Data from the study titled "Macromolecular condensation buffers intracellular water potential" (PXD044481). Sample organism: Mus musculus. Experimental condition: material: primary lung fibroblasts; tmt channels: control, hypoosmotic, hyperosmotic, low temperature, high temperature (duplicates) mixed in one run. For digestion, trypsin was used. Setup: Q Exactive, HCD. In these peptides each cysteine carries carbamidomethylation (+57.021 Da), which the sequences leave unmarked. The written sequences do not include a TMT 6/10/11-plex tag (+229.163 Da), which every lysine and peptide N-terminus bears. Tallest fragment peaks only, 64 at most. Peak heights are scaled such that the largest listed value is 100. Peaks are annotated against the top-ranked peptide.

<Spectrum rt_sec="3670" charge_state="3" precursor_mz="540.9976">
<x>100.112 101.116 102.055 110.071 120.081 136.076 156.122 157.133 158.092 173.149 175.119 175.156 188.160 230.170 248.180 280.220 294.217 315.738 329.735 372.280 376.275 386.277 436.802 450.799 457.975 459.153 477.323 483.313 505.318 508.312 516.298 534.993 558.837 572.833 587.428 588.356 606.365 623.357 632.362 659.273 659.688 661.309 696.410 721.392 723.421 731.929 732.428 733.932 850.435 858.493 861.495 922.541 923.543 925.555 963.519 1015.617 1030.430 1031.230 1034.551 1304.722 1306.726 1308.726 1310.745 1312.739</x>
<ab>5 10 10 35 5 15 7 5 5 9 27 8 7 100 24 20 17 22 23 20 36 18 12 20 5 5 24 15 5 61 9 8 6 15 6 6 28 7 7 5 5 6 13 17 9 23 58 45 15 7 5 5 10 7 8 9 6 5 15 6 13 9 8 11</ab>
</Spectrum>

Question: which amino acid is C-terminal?
It is lysine (K).

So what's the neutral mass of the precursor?
1619.971 Da. Working: subtract the proton mass 1.00728 from the m/z, then multiply by 3.

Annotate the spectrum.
{"376.275": "y1", "477.323": "y2", "606.365": "y3", "721.392": "y4", "850.435": "y5", "963.519": "y6", "1034.551": "y7", "587.428": "b1", "294.217": "b1^2", "329.735": "b2^2", "386.277": "b3^2", "450.799": "b4^2", "1015.617": "b5", "508.312": "b5^2", "572.833": "b6^2", "623.357": "b7^2", "588.356": "y3-H2O", "534.993": "precursor-H2O^3", "102.055": "imm. E", "230.170": "tag ion"}

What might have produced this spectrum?
KALEDETK, very strong, 99%

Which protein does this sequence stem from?
Myosin-10 (Myh10, Q61879), residues 1181 to 1188.

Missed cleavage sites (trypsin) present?
1 missed, following K1.

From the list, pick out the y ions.
y1, y2, y3, y4, y5, y6 and y7.